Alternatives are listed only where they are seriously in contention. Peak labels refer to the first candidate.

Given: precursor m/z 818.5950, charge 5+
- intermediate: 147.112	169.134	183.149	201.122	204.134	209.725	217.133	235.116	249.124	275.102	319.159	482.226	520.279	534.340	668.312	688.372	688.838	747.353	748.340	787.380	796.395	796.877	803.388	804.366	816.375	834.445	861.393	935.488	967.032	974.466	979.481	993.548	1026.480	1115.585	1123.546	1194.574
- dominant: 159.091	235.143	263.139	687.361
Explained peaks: 147.112 is y1 +K | 204.134 is y2 +G | 319.159 is y3 +N[Deamidated] | 482.226 is y4 +Y | 668.312 is y5 +W | 1123.546 is y9 | 1194.574 is y10 +A | 263.139 is b2 +YV | 235.143 is a2 | 159.091 is W immonium
Proposed peptide: YVEGYFLHPTGLELLVDHGSTDAGHWAVEQVWYN[Deamidated]GK
P(correct): 0.60
Not ruled out: another sequence or form [0.40]

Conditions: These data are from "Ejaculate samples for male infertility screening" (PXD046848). Material from Homo sapiens was analysed. Experimental condition: material: seminal plasma; clinical group: healthy normozoospermic fertile. Proteolysis was carried out with trypsin. The spectra were recorded on Q Exactive HF.